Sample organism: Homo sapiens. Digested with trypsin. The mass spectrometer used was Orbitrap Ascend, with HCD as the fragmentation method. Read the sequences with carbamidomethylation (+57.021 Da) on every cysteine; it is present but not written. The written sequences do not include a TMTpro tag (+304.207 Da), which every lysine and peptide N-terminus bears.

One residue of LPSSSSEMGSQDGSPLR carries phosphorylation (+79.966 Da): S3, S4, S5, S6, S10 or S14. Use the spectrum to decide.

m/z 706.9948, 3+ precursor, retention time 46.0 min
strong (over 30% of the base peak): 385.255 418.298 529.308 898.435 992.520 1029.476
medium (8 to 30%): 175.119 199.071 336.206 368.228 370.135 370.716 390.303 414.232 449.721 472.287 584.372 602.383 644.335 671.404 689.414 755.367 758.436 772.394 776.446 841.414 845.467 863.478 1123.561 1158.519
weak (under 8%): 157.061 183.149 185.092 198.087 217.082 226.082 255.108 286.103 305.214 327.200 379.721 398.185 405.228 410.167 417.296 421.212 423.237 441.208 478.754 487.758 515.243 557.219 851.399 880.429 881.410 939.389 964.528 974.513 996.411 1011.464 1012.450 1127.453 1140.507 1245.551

With the modification at S10, the peptide reads LPSSSSEMGS(ph)QDGSPLR. With the modification on S10 there is a fit to b6 at 863.478, b7 at 992.520 and b8 at 1123.561; with it on S6 there is not. A modification at S10 accounts for y4 at 472.287, y5 at 529.308 and y6 at 644.335, whereas one at S14 does not. b5 at 776.446, b7 at 992.520 and b8 at 1123.561: consistent with S10, not with S5.

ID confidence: firm
Peak annotations: b1 (418.298); y9-H3PO4 (898.435); y5 (529.308); y10-H3PO4 (1029.476); b7 (992.520); y3 (385.255); y6 (644.335); y1 (175.119); b3 (602.383); b6-H2O (845.467); b5 (776.446); b4 (689.414); b4-H2O (671.404); y8-H3PO4 (841.414); b5-H2O (758.436); b3-H2O (584.372); b8 (1123.561); a1 (390.303); b6 (863.478); internal-SE-H2O (199.071); y3-NH3 (368.228); y11-H3PO4 (1158.519); y9-H3PO4^2+ (449.721); y7-NH3 (755.367); y4 (472.287); y7 (772.394); whole tag (305.214); y12-H3PO4 (1245.551); b7-H2O (974.513); internal-SE (217.082); y10 (1127.453); y9 (996.411); y8 (939.389); a7 (964.528); y10-H3PO4^2+ (515.243); y8-H3PO4^2+ (421.212); internal-PS (185.092)